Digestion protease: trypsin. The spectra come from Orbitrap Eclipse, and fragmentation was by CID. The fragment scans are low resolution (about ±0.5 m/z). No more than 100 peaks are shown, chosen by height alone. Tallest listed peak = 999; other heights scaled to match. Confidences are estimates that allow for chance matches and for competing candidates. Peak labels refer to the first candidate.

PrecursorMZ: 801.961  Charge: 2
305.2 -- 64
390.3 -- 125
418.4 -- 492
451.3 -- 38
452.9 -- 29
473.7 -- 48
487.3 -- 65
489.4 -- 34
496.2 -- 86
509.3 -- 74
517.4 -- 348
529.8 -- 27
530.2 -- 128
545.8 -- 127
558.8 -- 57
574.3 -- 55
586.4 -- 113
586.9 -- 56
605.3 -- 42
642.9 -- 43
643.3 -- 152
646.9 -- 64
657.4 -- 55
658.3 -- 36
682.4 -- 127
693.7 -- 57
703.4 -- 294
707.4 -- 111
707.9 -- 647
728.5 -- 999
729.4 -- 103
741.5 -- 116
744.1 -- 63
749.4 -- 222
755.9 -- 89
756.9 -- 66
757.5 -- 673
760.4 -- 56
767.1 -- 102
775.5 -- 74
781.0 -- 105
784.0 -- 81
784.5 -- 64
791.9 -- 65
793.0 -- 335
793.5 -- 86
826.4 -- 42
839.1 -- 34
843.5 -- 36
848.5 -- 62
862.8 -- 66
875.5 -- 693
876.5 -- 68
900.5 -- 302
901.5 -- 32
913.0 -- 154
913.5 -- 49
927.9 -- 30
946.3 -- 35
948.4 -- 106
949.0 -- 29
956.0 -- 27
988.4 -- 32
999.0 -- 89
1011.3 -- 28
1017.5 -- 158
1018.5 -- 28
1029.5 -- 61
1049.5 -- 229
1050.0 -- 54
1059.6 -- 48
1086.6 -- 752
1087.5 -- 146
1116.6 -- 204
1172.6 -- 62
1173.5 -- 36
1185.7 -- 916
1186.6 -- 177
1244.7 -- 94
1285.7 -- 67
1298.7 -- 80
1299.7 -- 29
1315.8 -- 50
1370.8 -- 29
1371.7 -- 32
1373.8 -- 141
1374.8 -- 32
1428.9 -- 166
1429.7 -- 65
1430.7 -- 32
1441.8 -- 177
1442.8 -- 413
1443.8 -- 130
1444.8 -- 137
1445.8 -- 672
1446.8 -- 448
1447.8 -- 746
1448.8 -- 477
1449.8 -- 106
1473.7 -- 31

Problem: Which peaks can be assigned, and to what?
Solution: a1 at 390.3; b1 at 418.4; y4 at 487.3; a2 at 489.4; b2 at 517.4; b3 at 574.3; y5 at 586.4; y6 at 657.4; b4 at 703.4; y7 at 728.5; y7 M+1 at 729.4; b5 at 760.4; precursor-H2O 2+ at 793.0; y8-NH3 at 826.4; y8 at 843.5; b6 at 875.5; b6 M+1 at 876.5; y9 at 900.5; y9 M+1 at 901.5; b8 at 1017.5; b8 M+1 at 1018.5; y10 at 1029.5; y11 at 1086.6; y11 M+1 at 1087.5; b9 at 1116.6; y12 at 1185.7; y12 M+1 at 1186.6; b10 at 1244.7; b11-NH3 at 1298.7; b11-NH3 M+1 at 1299.7; b11 at 1315.8; b12 at 1428.9; b12 M+1 at 1429.7

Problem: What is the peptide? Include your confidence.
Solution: [+304.2071]-LVGEGDAAVQALR [99%]

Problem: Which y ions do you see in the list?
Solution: y4, y5, y6, y7, y8, y9, y10, y11 and y12.

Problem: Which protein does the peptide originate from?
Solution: Bona fide RidA/YjgF/TdcF/RutC subgroup (KY5_6791c, A0A291QJA8), residues 44 to 56.

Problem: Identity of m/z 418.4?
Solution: That peak, m/z 418.4, is b1: the first residue (L), charge 1+.

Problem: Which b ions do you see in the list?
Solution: b1, b2, b3, b4, b5, b6, b8, b9, b10, b11 and b12.